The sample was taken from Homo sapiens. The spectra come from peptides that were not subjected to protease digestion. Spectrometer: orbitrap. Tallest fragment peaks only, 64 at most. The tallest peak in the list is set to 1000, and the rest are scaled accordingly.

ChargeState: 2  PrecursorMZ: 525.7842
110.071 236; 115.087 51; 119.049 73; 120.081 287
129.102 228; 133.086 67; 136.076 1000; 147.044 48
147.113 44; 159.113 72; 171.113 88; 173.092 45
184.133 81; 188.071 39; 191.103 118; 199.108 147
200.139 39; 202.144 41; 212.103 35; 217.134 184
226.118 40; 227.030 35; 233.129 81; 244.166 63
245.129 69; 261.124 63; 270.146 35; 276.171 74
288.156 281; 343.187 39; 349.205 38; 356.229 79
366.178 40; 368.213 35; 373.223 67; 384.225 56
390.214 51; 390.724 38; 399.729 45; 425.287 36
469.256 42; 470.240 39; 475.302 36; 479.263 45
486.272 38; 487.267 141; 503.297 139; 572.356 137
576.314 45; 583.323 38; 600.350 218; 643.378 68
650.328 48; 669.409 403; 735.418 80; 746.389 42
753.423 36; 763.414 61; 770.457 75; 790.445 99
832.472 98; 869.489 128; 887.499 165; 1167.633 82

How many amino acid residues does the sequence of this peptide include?
Residue count: 9.

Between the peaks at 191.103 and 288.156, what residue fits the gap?
The step is 97.053; proline (P) has residue mass 97.053 and matches it.

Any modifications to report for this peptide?
None to report.

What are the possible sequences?
YPFKNLPTA, near certain, 99%

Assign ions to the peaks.
120.08 -> imm. F, 136.08 -> imm. Y, 173.09 -> y2-H2O, 191.10 -> y2, 233.13 -> a2, 261.12 -> b2, 270.15 -> y3-H2O, 288.16 -> y3, 356.23 -> int KNL, 373.22 -> int PFK, 390.21 -> int FKN, 487.27 -> int PFKN, 503.30 -> int FKNL, 600.35 -> int PFKNL, 643.38 -> y6, 650.33 -> b5, 735.42 -> a6, 746.39 -> b6-NH3, 763.41 -> b6, 790.45 -> y7, 869.49 -> y8-H2O, 887.50 -> y8

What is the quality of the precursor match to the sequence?
The calculated m/z is 525.7846, so the error is -0.7 ppm.